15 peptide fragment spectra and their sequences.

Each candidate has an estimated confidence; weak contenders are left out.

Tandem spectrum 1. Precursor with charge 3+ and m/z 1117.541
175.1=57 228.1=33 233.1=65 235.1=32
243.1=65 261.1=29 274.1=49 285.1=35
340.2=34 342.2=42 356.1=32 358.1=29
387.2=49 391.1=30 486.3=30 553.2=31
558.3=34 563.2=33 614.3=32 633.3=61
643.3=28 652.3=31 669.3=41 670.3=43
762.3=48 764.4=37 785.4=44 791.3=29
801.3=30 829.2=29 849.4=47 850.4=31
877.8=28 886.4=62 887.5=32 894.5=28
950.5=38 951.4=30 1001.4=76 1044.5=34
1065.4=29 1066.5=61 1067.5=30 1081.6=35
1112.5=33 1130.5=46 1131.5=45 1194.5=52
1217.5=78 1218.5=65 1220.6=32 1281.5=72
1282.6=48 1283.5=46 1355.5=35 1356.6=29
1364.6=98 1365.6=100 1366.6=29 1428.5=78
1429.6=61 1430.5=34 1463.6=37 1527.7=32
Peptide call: FLTSGYNQSLDELLNGAVFSEDTSEM[+15.9949]VLVR [0.99]
Mods: oxidation on M26
Elemental formula: C146H228N36O52S
Organism: Trichodesmium erythraeum
Fragment annotation: {"175.1": "y1", "233.1": "a2", "243.1": "b2-H2O", "261.1": "b2", "274.1": "y2", "387.2": "y3", "486.3": "y4", "633.3": "y5", "669.3": "b6", "762.3": "y6", "791.3": "b14^2+", "849.4": "y7", "850.4": "y7 iso1", "894.5": "b8-NH3", "950.5": "y8", "1065.4": "y9", "1194.5": "y10", "1220.6": "y22^2+", "1281.5": "y11", "1282.6": "y11 iso1", "1355.5": "b12", "1356.6": "b12 iso1", "1428.5": "y12", "1429.6": "y12 iso1", "1527.7": "y13"}

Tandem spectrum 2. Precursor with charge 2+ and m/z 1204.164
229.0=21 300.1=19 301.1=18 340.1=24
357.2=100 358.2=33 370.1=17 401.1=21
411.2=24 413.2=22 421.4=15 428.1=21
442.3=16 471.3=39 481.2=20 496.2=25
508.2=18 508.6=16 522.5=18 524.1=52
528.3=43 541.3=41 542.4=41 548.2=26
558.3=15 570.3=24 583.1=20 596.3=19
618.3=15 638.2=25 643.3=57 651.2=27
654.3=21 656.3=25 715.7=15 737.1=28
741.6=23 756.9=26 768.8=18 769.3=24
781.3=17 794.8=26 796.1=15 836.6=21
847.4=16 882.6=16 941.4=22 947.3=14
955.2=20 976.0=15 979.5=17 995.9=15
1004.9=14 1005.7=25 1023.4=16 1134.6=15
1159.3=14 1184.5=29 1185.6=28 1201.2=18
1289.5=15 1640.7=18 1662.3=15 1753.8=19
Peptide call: IQDLALDLDLIQNWLTANPIK [0.98]
Mods: none
Elemental formula: C110H179N27O33
Organism: Trichodesmium erythraeum
Fragment annotation: {"340.1": "b3-NH3", "357.2": "y3 or b3", "442.3": "a4", "471.3": "y4", "524.1": "b5-NH3 or y5-H2O", "541.3": "b5", "542.4": "y5", "643.3": "y6", "654.3": "b6", "769.3": "b7", "979.5": "b9-H2O", "1184.5": "y10", "1753.8": "y15"}

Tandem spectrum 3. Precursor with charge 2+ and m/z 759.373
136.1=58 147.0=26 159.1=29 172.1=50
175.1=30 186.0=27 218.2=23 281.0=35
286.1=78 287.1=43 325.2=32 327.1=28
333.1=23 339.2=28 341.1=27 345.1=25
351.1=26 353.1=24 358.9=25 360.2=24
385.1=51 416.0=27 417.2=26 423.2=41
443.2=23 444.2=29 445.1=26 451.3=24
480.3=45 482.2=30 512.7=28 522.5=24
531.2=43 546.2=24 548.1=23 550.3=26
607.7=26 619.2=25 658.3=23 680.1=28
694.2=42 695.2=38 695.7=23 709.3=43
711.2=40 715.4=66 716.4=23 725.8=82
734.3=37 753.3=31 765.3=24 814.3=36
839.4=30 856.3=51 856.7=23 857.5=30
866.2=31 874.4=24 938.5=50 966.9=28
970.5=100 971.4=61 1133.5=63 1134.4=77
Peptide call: NGNVYNFTQGYIK [0.99]
Mods: none
Elemental formula: C69H100N18O21
Organism: Trichodesmium erythraeum
Fragment annotation: {"136.1": "imm. Y", "147.0": "y1", "172.1": "b2", "286.1": "b3", "385.1": "b4", "423.2": "y3", "480.3": "y4", "531.2": "b5-NH3", "548.1": "b5", "709.3": "y6", "856.3": "y7", "970.5": "y8", "971.4": "y8 iso1", "1133.5": "y9"}

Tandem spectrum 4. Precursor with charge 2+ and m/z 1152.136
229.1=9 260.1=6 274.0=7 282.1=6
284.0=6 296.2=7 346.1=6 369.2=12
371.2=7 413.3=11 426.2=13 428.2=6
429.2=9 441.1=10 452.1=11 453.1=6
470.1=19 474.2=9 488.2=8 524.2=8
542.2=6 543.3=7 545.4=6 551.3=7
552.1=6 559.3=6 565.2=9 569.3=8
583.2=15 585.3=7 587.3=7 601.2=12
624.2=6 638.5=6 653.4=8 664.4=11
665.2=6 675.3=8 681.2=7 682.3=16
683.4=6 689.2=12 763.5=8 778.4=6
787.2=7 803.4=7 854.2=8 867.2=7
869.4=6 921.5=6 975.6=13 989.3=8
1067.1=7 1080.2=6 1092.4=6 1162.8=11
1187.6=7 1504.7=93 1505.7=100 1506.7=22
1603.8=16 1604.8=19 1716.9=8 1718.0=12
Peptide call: VEGTTVLVPTNTNFATIASVIR [0.90]
Mods: none
Elemental formula: C102H171N27O33
Organism: Trichodesmium erythraeum
Fragment annotation: {"229.1": "b2", "369.2": "y3-H2O or b4-H2O", "470.1": "b5-H2O", "474.2": "y4", "488.2": "b5", "545.4": "y5", "559.3": "a6", "569.3": "b6-H2O", "587.3": "b6", "682.3": "b7-H2O", "683.4": "b7-H2O iso1", "1504.7": "y14", "1505.7": "y14 iso1", "1603.8": "y15", "1604.8": "y15 iso1", "1716.9": "y16"}

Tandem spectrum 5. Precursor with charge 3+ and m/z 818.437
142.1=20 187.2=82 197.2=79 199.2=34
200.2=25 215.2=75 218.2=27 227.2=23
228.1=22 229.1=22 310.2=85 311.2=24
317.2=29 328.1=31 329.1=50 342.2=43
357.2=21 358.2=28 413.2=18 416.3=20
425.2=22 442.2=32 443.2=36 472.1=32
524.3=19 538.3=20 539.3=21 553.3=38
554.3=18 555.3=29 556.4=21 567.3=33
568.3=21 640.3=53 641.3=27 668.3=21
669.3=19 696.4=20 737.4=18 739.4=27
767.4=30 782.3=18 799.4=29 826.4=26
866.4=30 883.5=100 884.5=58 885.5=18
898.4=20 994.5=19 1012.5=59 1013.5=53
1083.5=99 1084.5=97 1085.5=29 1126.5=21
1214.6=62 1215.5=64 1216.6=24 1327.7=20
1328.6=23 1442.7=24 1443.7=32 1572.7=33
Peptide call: ITLLDVNLEDLMAEGSVSHVVAK [0.98]
Mods: none
Elemental formula: C107H181N27O36S
Organism: Trichodesmium erythraeum
Fragment annotation: {"187.2": "a2", "215.2": "b2", "218.2": "y2", "310.2": "b3-H2O", "317.2": "y3", "328.1": "b3", "413.2": "a4", "416.3": "y4", "443.2": "y13^3+", "538.3": "b5-H2O", "553.3": "y5", "554.3": "y5 iso1", "640.3": "y6", "641.3": "y6 iso1", "739.4": "y7", "826.4": "y8", "866.4": "y9-NH3", "883.5": "y9", "884.5": "y9 iso1", "898.4": "b17-H2O^2+", "994.5": "b9-NH3 or y10-H2O", "1012.5": "y10", "1083.5": "y11", "1126.5": "b10", "1214.6": "y12", "1327.7": "y13", "1442.7": "y14"}

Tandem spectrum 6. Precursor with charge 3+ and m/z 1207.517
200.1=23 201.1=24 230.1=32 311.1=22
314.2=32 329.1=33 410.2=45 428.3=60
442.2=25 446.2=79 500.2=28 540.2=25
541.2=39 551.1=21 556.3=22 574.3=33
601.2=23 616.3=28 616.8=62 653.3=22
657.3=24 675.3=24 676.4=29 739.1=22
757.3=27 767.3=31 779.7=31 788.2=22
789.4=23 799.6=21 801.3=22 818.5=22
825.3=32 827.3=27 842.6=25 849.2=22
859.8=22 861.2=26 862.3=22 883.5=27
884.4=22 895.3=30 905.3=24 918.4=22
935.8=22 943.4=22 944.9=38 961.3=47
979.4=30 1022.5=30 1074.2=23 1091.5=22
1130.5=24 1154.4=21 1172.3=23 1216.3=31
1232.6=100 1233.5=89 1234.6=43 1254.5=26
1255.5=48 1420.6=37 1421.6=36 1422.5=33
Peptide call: EAGDDEAHPM[+15.9949]DEDFIQALSLGMPNC[+57.0215]GGMGIGVDR [0.90]
Mods: oxidation on M10 and carbamidomethylation on C25
Elemental formula: C148H230N42O56S4
Organism: Trichodesmium erythraeum
Fragment annotation: {"201.1": "b2", "230.1": "a3", "446.2": "y4", "616.3": "y6", "616.8": "y12^2+", "657.3": "b12^2+", "767.3": "y15^2+", "788.2": "b14^2+", "825.3": "b8", "861.2": "y9", "935.8": "b17-NH3^2+ or b17-H2O^2+", "1154.4": "y22^2+", "1232.6": "y12", "1233.5": "y12 iso1", "1420.6": "y14", "1421.6": "y14 iso1"}

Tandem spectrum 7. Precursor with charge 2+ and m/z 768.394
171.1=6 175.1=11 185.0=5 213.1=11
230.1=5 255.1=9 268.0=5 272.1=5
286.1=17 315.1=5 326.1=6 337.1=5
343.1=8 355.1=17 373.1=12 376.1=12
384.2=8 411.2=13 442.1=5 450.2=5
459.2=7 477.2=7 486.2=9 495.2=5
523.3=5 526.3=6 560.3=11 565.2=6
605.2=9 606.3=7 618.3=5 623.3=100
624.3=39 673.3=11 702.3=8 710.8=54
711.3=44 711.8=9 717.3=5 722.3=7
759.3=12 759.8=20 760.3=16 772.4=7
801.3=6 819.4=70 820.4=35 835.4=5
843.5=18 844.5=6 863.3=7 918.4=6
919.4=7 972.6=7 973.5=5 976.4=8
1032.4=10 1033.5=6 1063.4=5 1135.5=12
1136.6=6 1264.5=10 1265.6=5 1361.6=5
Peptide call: DREYEAVISLGQR [0.99]
Mods: none
Elemental formula: C65H106N20O23
Organism: Trichodesmium erythraeum
Fragment annotation: {"175.1": "y1", "255.1": "b2-NH3", "272.1": "b2", "286.1": "y2-NH3", "337.1": "y6^2+", "343.1": "y3-NH3", "373.1": "a3", "384.2": "b3-NH3", "560.3": "y5", "673.3": "y6", "710.8": "y12^2+", "759.3": "precursor-H2O^2+", "760.3": "precursor-NH3^2+", "772.4": "y7", "835.4": "a7", "843.5": "y8", "844.5": "y8 iso1", "863.3": "b7", "972.6": "y9", "973.5": "y9 iso1", "976.4": "b8", "1063.4": "b9", "1135.5": "y10", "1136.6": "y10 iso1", "1264.5": "y11", "1265.6": "y11 iso1", "1361.6": "b12"}

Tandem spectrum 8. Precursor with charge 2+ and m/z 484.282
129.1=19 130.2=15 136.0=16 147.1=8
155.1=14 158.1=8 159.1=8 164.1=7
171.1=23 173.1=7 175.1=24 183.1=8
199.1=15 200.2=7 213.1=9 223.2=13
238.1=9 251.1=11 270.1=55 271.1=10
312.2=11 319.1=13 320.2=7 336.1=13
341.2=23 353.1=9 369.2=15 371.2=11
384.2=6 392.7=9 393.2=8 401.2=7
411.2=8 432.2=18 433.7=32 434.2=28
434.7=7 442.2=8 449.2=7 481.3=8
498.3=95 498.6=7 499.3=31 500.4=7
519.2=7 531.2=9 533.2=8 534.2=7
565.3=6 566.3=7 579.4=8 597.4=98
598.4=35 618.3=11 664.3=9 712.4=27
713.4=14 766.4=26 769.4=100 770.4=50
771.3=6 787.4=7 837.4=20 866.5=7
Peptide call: TPGDVPLLR [0.99]
Mods: none
Elemental formula: C43H74N12O13
Organism: Trichodesmium erythraeum
Fragment annotation: {"158.1": "y1-NH3", "171.1": "a2", "175.1": "y1", "199.1": "b2", "238.1": "b3-H2O", "270.1": "y2-H2O", "353.1": "b4-H2O", "371.2": "b4", "384.2": "y3-NH3", "401.2": "y3", "433.7": "y8^2+", "442.2": "a5", "481.3": "y4-NH3", "498.3": "y4", "579.4": "y5-H2O", "597.4": "y5", "598.4": "y5 iso1", "712.4": "y6", "713.4": "y6 iso1", "769.4": "y7", "770.4": "y7 iso1", "866.5": "y8"}

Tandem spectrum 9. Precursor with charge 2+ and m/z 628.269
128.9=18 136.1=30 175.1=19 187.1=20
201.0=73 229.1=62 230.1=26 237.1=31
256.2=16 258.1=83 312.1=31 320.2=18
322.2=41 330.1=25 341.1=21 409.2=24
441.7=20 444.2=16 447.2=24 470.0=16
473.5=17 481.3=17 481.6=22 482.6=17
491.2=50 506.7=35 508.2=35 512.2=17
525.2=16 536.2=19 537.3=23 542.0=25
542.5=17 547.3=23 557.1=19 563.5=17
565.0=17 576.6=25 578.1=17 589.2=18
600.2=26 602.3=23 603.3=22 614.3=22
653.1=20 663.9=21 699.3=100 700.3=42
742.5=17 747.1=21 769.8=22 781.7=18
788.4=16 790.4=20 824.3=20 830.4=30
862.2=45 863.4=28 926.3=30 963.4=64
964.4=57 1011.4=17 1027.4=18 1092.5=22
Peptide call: VETYYYDM[+15.9949]R [0.90]
Mods: oxidation on M8
Elemental formula: C56H78N12O19S
Organism: Trichodesmium erythraeum
Fragment annotation: {"136.1": "imm. Y", "175.1": "y1", "201.0": "a2", "229.1": "b2", "312.1": "b3-H2O", "322.2": "y2", "330.1": "b3", "600.2": "y4", "926.3": "y6", "1027.4": "y7"}

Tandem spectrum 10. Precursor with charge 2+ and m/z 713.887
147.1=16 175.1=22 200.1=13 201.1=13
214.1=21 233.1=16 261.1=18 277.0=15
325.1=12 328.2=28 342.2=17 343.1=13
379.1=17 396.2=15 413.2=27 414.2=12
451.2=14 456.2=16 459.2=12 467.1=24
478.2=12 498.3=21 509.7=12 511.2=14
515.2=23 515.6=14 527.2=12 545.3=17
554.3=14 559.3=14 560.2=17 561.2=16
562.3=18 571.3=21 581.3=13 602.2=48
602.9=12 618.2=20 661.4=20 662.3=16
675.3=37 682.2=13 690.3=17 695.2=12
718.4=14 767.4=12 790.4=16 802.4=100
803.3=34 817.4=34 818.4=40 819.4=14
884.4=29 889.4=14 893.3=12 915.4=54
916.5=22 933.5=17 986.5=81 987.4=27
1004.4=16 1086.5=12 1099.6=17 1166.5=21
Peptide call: VNNLAISLSPNER [0.99]
Mods: none
Elemental formula: C60H103N19O21
Organism: Trichodesmium erythraeum
Fragment annotation: {"175.1": "y1", "214.1": "b2", "328.2": "b3", "413.2": "a4", "515.2": "y4", "602.2": "y5", "802.4": "y7", "803.3": "y7 iso1", "915.4": "y8", "916.5": "y8 iso1", "986.5": "y9", "987.4": "y9 iso1", "1099.6": "y10"}

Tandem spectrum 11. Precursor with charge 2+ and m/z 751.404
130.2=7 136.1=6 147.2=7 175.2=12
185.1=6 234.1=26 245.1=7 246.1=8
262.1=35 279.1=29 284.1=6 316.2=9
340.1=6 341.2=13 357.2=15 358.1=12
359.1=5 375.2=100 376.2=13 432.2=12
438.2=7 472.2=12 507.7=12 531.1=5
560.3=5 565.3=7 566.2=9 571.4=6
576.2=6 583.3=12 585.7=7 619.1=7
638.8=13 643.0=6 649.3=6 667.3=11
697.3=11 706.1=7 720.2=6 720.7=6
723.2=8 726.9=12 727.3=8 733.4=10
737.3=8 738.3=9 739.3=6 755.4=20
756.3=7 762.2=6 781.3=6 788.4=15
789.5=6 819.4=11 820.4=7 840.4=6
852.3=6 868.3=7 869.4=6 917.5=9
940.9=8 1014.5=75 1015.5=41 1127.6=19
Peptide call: NFLLPENNQTAIK [0.99]
Mods: none
Elemental formula: C67H108N18O21
Organism: Trichodesmium erythraeum
Fragment annotation: {"147.2": "y1", "234.1": "a2", "245.1": "b2-NH3", "262.1": "b2", "357.2": "b3-H2O", "375.2": "b3", "376.2": "b3 iso1", "432.2": "y4", "507.7": "y9^2+", "560.3": "y5", "697.3": "b6-NH3", "788.4": "y7", "789.5": "y7 iso1", "917.5": "y8", "1014.5": "y9", "1015.5": "y9 iso1", "1127.6": "y10"}

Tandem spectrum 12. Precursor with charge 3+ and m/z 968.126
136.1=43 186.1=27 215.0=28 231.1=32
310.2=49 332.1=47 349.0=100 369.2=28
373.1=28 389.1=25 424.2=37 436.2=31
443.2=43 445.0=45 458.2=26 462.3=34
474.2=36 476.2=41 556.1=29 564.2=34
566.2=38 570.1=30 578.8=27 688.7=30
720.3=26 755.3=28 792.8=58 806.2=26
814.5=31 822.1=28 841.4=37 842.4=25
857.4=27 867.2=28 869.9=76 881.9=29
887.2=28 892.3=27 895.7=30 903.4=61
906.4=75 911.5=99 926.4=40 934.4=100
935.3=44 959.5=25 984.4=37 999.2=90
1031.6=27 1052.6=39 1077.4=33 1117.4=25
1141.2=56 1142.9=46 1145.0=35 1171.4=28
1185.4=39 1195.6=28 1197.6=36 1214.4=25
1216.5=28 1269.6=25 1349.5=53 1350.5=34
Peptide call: QGYLC[+57.0215]ANNISC[+57.0215]ITPIRNEM[+15.9949]NINYK [0.90]
Mods: carbamidomethylation on C5, carbamidomethylation on C11 and oxidation on M19
Elemental formula: C122H196N36O40S3
Organism: Trichodesmium erythraeum
Fragment annotation: {"136.1": "imm. Y", "186.1": "b2", "310.2": "y2", "349.0": "b3", "424.2": "y3", "462.3": "b4", "755.3": "y12^2+ or y19-H2O^3+", "814.5": "y20^3+", "903.4": "b8-H2O", "906.4": "y22^3+", "1141.2": "y19^2+", "1197.6": "y9"}

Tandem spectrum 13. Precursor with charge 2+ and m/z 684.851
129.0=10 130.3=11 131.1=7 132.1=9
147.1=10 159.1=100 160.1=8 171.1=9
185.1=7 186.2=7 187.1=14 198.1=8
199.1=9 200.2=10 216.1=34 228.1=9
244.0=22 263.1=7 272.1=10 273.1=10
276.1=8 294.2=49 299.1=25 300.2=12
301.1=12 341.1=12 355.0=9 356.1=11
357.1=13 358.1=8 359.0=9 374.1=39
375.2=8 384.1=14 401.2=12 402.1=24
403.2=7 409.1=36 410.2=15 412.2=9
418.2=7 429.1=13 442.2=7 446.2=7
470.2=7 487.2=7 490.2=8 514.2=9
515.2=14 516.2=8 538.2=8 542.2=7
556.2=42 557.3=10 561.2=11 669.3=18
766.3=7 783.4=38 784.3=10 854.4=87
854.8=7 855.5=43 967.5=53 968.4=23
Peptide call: TGGWLANLFDFK [0.99]
Mods: none
Elemental formula: C66H93N15O17
Organism: Trichodesmium erythraeum
Fragment annotation: {"129.0": "y1-H2O", "147.1": "y1", "198.1": "b3-H2O", "216.1": "b3", "276.1": "y2-H2O", "294.2": "y2", "374.1": "a4", "384.1": "b4-H2O", "402.1": "b4", "403.2": "b4 iso1", "409.1": "y3", "487.2": "a5", "515.2": "b5", "538.2": "y4-H2O", "556.2": "y4", "557.3": "y4 iso1", "669.3": "y5", "766.3": "y6-NH3", "783.4": "y6", "784.3": "y6 iso1", "854.4": "y7", "967.5": "y8", "968.4": "y8 iso1"}

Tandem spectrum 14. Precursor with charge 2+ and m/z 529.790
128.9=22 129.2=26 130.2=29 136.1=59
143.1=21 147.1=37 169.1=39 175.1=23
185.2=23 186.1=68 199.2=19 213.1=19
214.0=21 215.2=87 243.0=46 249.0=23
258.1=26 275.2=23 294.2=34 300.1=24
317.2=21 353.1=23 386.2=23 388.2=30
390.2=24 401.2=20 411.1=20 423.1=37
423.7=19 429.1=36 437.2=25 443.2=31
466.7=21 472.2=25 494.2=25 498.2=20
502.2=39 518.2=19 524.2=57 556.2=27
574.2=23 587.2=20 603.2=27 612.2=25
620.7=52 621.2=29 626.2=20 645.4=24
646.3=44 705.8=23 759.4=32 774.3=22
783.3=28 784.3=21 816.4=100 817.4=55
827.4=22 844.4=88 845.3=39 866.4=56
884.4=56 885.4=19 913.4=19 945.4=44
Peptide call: IEGIEELAGK [0.99]
Mods: none
Elemental formula: C46H79N11O17
Organism: Trichodesmium erythraeum
Fragment annotation: {"147.1": "y1", "186.1": "y2-H2O", "215.2": "a2", "243.0": "b2", "275.2": "y3", "300.1": "b3", "388.2": "y4", "524.2": "b5-H2O", "646.3": "y6", "759.4": "y7", "816.4": "y8", "817.4": "y8 iso1", "827.4": "a8", "945.4": "y9"}

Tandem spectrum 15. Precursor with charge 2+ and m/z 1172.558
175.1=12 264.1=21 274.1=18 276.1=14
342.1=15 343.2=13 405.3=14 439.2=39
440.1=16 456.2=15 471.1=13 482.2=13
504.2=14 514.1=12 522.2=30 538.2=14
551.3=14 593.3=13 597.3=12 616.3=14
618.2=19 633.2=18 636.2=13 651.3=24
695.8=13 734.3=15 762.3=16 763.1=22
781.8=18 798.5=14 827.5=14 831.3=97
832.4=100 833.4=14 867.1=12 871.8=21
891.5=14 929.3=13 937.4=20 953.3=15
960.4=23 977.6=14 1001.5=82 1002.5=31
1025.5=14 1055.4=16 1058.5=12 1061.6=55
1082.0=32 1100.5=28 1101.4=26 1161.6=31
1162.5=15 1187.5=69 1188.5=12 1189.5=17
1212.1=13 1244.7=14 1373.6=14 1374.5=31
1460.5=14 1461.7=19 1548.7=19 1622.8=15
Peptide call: QYFQTESSWSVGLPSEETIR [0.90]
Mods: none
Elemental formula: C104H154N26O36
Organism: Trichodesmium erythraeum
Fragment annotation: {"175.1": "y1", "264.1": "a2", "274.1": "b2-H2O", "439.2": "b3", "440.1": "b3 iso1", "651.3": "b5-NH3", "734.3": "y6", "831.3": "y7", "953.3": "b8-H2O", "1001.5": "y9", "1002.5": "y9 iso1", "1100.5": "y10", "1187.5": "y11", "1188.5": "y11 iso1", "1373.6": "y12"}

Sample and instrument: Origin (species): Trichodesmium erythraeum IMS101. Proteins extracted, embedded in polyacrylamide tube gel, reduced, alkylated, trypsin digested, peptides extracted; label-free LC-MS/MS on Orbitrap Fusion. Conditions of this sample: strain: IMS101. Protease: trypsin. Which instrument? Orbitrap Fusion. Fragment masses are of low resolution, good to about 0.5 m/z.